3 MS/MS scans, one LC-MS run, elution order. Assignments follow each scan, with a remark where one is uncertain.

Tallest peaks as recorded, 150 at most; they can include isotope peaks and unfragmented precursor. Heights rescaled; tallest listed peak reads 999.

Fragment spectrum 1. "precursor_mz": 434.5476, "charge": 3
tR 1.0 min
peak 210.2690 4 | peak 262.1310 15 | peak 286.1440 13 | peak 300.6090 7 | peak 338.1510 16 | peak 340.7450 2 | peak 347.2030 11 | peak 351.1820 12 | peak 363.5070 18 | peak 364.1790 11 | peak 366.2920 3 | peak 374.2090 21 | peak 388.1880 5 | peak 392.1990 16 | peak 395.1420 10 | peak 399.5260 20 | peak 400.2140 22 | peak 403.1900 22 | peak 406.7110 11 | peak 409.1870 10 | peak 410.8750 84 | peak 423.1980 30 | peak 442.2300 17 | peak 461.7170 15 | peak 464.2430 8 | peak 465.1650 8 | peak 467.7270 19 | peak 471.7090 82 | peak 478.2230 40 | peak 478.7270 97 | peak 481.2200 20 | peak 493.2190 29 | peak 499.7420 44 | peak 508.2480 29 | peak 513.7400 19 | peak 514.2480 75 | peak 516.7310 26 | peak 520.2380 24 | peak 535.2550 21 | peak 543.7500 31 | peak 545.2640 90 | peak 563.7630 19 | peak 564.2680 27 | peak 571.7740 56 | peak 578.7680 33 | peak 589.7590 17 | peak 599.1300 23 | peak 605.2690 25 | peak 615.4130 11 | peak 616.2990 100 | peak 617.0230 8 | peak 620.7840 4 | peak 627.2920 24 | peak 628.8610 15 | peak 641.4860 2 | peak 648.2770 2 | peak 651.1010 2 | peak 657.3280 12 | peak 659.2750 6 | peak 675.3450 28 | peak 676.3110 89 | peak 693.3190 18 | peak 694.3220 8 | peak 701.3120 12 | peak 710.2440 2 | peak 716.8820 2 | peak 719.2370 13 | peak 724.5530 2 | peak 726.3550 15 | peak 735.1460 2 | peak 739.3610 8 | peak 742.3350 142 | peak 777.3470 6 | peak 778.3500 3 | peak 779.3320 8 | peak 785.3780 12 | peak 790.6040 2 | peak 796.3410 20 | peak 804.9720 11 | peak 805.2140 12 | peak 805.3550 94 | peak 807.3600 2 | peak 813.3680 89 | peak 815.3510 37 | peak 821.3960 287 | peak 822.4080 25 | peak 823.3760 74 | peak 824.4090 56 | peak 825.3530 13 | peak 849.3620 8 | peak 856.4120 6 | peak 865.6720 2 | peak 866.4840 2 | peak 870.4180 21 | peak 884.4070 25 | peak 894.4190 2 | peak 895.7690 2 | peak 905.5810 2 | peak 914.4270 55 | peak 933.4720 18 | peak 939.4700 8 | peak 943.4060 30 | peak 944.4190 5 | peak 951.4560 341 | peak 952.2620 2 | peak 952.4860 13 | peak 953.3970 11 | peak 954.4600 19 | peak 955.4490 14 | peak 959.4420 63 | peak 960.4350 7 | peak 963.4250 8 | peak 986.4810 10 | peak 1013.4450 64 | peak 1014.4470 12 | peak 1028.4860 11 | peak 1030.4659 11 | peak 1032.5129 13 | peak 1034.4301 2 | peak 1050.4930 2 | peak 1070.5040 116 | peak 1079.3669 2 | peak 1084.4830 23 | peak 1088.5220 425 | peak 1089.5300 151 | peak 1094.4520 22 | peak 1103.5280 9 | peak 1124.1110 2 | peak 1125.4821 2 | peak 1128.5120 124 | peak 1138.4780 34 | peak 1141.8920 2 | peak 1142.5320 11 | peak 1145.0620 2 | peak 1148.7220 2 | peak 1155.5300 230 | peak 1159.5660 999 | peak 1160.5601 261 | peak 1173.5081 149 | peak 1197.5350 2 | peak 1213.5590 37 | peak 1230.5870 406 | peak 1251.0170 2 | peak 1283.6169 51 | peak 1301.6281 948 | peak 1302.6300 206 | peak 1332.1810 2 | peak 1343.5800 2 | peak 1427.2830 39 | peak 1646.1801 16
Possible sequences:
* AAAHEFRGDAEK	0.99
Annotated peaks:
- b4+, 351.1820
- b7++, 392.1990
- y7-NH3++, 403.1900
- internal AAHE, 409.1870
- y8-NH3++, 467.7270
- b9++, 478.2230
- b10++, 513.7400
- y10-NH3++, 571.7740
- b6+, 627.2920
- y6-H2O+, 657.3280
- y6+, 675.3450
- b8-NH3+, 823.3760
- y8+, 951.4560
- b9+, 955.4490
- y9-H2O+, 1070.5040
- y9+, 1088.5220
- y9+ M+1, 1089.5300
- b11-NH3+, 1138.4780
- y10-NH3+, 1142.5320
- b11+, 1155.5300
- y10+, 1159.5660
- y10+ M+1, 1160.5601
- y11-NH3+, 1213.5590
- y11+, 1230.5870
- precursor+, 1301.6281
- precursor+ M+1, 1302.6300

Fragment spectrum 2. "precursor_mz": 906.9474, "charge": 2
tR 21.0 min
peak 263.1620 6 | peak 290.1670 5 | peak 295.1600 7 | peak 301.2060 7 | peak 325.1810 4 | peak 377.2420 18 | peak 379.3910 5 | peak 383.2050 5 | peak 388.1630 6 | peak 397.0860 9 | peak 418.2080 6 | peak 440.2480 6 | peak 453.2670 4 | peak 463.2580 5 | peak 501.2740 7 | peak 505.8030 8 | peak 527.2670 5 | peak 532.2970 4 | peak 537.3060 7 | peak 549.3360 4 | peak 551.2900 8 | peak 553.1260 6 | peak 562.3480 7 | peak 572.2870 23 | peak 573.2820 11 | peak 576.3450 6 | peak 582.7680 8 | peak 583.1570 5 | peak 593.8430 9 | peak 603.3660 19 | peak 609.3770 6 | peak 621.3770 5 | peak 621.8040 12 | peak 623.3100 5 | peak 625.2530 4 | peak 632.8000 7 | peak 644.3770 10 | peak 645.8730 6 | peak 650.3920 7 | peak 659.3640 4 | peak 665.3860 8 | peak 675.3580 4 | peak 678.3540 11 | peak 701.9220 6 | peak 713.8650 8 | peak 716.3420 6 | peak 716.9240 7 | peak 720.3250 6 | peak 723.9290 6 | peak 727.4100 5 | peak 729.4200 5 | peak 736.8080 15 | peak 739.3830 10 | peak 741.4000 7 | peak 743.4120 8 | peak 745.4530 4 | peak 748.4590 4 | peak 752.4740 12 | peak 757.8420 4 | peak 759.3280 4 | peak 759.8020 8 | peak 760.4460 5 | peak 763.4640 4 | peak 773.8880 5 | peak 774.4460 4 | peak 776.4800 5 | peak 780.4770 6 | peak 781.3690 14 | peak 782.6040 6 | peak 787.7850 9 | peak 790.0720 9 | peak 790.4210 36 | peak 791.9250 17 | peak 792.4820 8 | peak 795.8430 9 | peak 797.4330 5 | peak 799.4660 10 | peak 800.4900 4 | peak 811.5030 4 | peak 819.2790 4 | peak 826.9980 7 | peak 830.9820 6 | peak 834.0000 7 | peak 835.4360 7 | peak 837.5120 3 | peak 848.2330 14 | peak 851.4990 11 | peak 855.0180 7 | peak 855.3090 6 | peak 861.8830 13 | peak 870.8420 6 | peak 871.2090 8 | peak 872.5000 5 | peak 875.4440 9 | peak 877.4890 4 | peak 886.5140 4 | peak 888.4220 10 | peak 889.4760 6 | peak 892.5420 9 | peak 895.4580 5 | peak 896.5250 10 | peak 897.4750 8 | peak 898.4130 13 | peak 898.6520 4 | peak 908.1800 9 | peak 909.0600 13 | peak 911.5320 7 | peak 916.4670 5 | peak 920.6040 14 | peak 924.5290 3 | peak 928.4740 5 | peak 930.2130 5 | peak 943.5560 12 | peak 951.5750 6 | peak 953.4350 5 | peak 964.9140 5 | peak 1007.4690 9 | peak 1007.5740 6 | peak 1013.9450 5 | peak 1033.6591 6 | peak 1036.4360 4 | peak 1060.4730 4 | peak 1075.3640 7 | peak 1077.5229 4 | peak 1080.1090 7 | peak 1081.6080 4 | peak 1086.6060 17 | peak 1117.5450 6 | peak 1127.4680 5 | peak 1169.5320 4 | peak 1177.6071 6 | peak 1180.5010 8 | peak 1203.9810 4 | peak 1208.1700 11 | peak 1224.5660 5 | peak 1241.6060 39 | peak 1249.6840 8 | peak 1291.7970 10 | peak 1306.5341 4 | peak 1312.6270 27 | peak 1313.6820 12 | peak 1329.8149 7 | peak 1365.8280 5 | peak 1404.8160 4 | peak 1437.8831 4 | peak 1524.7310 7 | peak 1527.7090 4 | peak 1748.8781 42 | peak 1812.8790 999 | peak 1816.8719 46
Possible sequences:
* AC(cam)VGLAPESHM(ox)LLENR	0.60
* something unlisted	0.40
Annotated peaks:
- b4+, 388.1630
- y3+, 418.2080
- b6+, 572.2870
- b12-H2O++, 632.8000
- y5+, 644.3770
- y6-CH4SO+, 727.4100
- precursor-NH3++, 898.4130
- y7+, 928.4740
- y10-NH3+, 1224.5660
- y10+, 1241.6060
- y11+, 1312.6270
- b14+, 1524.7310
- precursor+, 1812.8790

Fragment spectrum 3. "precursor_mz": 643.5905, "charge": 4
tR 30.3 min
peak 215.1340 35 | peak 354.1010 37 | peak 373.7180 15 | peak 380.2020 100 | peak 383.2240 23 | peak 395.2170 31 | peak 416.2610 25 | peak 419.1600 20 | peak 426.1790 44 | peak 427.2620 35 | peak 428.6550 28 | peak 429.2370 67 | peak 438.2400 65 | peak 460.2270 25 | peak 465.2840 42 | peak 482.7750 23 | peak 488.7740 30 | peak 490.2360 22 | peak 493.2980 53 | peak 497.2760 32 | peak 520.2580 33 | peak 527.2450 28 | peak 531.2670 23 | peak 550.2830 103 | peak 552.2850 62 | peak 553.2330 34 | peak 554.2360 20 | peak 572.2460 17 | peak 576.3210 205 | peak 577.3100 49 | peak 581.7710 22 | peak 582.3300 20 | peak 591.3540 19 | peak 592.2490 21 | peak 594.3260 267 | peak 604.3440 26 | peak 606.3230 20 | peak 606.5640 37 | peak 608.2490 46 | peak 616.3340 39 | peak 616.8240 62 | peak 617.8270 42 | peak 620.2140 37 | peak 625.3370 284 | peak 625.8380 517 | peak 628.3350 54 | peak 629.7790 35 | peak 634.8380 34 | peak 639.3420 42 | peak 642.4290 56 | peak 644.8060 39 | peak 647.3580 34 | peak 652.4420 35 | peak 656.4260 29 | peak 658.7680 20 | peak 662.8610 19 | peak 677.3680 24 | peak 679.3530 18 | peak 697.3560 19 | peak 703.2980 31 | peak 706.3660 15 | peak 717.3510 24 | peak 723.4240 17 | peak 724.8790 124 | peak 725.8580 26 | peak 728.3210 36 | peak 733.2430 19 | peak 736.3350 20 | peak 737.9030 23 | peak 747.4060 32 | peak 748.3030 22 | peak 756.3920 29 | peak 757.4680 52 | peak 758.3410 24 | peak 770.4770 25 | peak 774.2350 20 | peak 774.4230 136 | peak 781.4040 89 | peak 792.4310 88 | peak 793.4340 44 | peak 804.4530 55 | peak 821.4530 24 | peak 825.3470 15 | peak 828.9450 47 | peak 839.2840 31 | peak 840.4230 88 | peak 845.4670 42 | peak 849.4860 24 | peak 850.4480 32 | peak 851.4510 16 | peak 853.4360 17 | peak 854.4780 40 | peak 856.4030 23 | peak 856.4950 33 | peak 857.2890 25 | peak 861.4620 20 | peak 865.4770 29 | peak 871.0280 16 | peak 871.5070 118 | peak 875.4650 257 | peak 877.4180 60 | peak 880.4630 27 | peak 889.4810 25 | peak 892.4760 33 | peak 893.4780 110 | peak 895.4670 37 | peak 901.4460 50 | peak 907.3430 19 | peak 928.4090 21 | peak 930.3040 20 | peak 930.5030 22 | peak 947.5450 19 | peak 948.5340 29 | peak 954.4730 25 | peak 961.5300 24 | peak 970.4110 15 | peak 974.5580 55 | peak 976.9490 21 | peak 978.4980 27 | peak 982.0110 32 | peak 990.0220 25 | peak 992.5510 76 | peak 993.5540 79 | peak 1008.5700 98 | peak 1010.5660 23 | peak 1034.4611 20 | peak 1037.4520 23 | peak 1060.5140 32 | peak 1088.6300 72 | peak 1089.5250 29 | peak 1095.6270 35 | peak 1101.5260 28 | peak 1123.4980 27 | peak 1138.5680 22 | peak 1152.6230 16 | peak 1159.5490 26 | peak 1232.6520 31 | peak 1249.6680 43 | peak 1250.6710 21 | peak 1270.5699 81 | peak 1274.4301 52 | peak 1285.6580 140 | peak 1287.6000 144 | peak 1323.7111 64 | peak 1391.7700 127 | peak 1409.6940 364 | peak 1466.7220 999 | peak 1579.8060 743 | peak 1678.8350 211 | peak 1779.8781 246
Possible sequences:
* LHELTPTTVLGC(cam)PGSHNDIIQLR	0.99
Annotated peaks:
- y3+, 416.2610
- b8-H2O++, 438.2400
- b5-H2O+, 576.3210
- b5+, 594.3260
- internal PGSHND, 608.2490
- y11-H2O++, 616.3340
- y11-NH3++, 616.8240
- y11++, 625.3370
- precursor-NH3++++, 639.3420
- y6+, 757.4680
- b7-H2O+, 774.4230
- y14-H2O++, 781.4040
- b7+, 792.4310
- b7+ M+1, 793.4340
- y7-NH3+, 854.4780
- a8+, 865.4770
- y7+, 871.5070
- b8-H2O+, 875.4650
- b8+, 893.4780
- b9+, 992.5510
- b9+ M+1, 993.5540
- y8+, 1008.5700
- y10+, 1152.6230
- y11-NH3+, 1232.6520
- y11+, 1249.6680
- y11+ M+1, 1250.6710
- y12+, 1409.6940
- y13+, 1466.7220
- y14+, 1579.8060

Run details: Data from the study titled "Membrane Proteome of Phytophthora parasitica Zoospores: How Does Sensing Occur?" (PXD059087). Sample from Phytophthora nicotianae. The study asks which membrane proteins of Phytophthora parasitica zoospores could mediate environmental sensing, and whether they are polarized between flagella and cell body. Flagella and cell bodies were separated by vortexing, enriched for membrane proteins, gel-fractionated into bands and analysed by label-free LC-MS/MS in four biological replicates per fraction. The sample: material: zoospore flagella membrane fraction; time: zoospore stage; medium: V8 liquid medium, then 2% water agar for 7 days, zoospores released in water; extract: membrane-enriched (Mem-PER), SDS-PAGE gel band in-gel tryptic digest. The protease used was trypsin. The instrument in this experiment was timsTOF Pro.